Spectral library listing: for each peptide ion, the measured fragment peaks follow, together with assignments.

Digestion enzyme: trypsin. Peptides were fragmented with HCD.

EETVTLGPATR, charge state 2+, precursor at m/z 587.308
110.072 8
117.067 3
120.081 4
129.102 9
130.051 3
130.087 4
136.076 10
141.102 3
145.062 4
147.114 4
155.118 7
159.092 5
167.082 3
173.129 17 internal TV-CO
175.119 21 y1+
183.113 7 internal TV-H2O
187.073 5
187.145 5 internal TL-CO
195.078 5
197.130 4 internal TL-H2O
200.139 15
201.123 11 internal TV
204.135 4
213.087 7
215.139 8 internal TL
223.072 3
223.108 6
225.772 3
228.135 3
231.098 23 a2+
241.082 14 b2-H2O+
244.094 4
259.093 20 b2+
259.143 3 y2-NH3+
272.173 4
284.160 7 internal TVT-H2O
302.173 4 internal TVT
314.135 4
324.120 15
342.130 32 b3-H2O+
360.141 9 b3+
395.195 13
413.204 9
423.188 5
427.233 4 y4-NH3+
441.201 5 b4-H2O+
444.257 21 y4+
484.251 7 y5-NH3+
501.280 80 y5+
506.229 3
524.236 11
542.246 8 b5-H2O+
577.299 4
602.292 11
614.363 45 y6+
671.390 6
715.411 100 y7+
740.362 5
814.482 24 y8+
898.400 3
899.410 5
915.527 29 y9+
926.440 4
1055.482 4
Conf.: 99%

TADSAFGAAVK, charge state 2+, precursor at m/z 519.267
110.072 56
115.087 4
120.081 26 imm. F
129.103 68 y1-H2O+
130.087 32 y1-NH3+
136.076 20
141.066 5
141.102 6
143.118 10
145.098 100 a2+
147.113 44 y1+
159.077 6
169.097 7
171.113 9
173.092 42 b2+
175.119 21
176.038 5
183.114 4
186.124 12
187.072 5
187.109 6
191.119 4
197.105 8
200.104 5 internal GAA
201.124 10
204.135 41
207.114 8
209.104 9
246.182 11 y2+
256.095 5
270.108 6 b3-H2O+
274.108 5
276.133 6 internal AFG
288.121 8 b3+
290.161 5
298.104 7
308.172 9
317.219 9 y3+
321.674 18
335.175 23
347.170 7 internal AFGA
434.253 8
445.279 14 y5+
501.277 4
502.274 5
505.284 20
506.230 15
534.232 39
549.235 5
577.270 5
592.351 18 y6+
605.269 47
620.272 8
642.342 16
663.390 9 y7+
676.344 8
699.415 5
704.334 32
710.442 6
750.417 14 y8+
811.372 6
835.382 6
865.443 24 y9+
868.373 5
Conf.: 99%